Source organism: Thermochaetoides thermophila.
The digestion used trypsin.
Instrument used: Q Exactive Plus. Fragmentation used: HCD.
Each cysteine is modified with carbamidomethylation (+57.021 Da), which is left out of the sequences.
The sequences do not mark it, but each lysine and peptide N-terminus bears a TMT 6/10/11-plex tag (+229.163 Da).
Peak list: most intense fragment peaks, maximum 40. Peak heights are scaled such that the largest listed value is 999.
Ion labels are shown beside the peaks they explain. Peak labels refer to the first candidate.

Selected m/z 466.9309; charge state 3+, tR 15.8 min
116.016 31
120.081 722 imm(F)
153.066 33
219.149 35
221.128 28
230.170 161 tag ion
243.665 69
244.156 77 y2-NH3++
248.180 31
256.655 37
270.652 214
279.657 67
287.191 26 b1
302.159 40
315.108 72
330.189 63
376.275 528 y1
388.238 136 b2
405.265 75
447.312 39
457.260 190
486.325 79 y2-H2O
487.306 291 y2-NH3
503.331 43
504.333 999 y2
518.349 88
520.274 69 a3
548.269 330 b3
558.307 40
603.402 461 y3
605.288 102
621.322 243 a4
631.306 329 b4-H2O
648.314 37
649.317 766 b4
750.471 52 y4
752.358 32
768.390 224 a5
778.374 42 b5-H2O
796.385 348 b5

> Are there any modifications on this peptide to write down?
No, none.

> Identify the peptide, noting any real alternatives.
GTCTFVQK
Match probability: 0.99

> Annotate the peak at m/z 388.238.
mz=388.238; ion=b2; description=the first 2 residues (GT), charge 1+

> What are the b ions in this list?
b1, b2, b3, b4 and b5.